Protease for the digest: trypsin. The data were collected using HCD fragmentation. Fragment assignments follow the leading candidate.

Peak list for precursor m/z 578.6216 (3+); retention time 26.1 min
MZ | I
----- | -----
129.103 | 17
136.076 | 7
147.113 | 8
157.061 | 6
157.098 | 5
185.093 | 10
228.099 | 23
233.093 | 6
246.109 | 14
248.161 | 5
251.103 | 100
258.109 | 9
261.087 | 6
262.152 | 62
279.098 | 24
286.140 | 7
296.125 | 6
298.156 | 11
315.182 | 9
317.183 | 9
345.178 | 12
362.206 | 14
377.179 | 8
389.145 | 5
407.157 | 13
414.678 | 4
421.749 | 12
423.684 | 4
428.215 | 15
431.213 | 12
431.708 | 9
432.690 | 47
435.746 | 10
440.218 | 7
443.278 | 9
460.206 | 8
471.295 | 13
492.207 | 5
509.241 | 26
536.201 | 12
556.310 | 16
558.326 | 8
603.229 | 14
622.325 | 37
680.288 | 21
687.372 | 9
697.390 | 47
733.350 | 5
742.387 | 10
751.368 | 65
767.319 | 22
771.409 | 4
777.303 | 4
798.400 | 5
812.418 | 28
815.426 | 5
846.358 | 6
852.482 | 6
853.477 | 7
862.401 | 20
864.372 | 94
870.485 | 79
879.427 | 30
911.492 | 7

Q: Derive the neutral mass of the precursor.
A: The value is 1732.843 Da, the product of (m/z − 1.00728) and 3.

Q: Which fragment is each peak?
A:
262.152: y2
286.140: internal PST
298.156: b2-17
315.182: b2
377.179: y3
423.684: y8-18^2
428.215: internal PSSGV
432.690: y8^2
435.746: b8^2
443.278: b3
492.207: y4
603.229: internal PSTSDD
680.288: y6
767.319: y7
846.358: y8-18
852.482: b8-18
864.372: y8
870.485: b8

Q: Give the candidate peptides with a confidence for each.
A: KWKPSSGVPSTSDDSR, near certain

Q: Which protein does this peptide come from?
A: Zinc finger CCHC-type and RNA-binding motif-containing protein 1 (ZCRB1, Q8TBF4), residues 184 to 199.

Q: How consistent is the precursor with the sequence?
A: Theory gives m/z 578.6200; the error is then +2.8 ppm.

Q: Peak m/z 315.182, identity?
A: m/z 315.182 corresponds to b2, i.e. the first 2 residues (KW), charge 1+.

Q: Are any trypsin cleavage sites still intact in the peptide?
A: The number of missed sites is 1: after K1.